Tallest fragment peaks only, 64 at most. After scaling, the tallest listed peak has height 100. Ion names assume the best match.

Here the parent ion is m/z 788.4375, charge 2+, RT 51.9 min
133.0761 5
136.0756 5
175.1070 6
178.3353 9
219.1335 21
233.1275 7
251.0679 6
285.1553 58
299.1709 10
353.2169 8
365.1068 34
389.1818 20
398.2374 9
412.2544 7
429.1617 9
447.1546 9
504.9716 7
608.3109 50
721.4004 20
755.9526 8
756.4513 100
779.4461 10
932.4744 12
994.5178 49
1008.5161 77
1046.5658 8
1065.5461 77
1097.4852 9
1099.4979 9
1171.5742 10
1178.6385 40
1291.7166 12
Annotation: [(285.1553, "b3"), (299.1709, "internal GQL"), (398.2374, "b4"), (412.2544, "internal GQLL"), (608.3109, "y5"), (721.4004, "y6"), (779.4461, "precursor-H2O++"), (994.5178, "y8"), (1065.5461, "y9"), (1178.6385, "y10"), (1291.7166, "y11")]
Possible sequences:
* VGQLLAC(cam)LIGTQFR | probable, 90%
Chemical formula: C70H118N20O19S; Calculated mass: 1574.8603 Da; Precursor error: +0.1 ppm; Matched intensity: 47%; Bond coverage: 6 of 13; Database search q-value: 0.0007; Neutral mass: 1574.860 Da

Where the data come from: Enzyme used for proteolysis: trypsin. Which instrument and fragmentation? Orbitrap Fusion Lumos and HCD.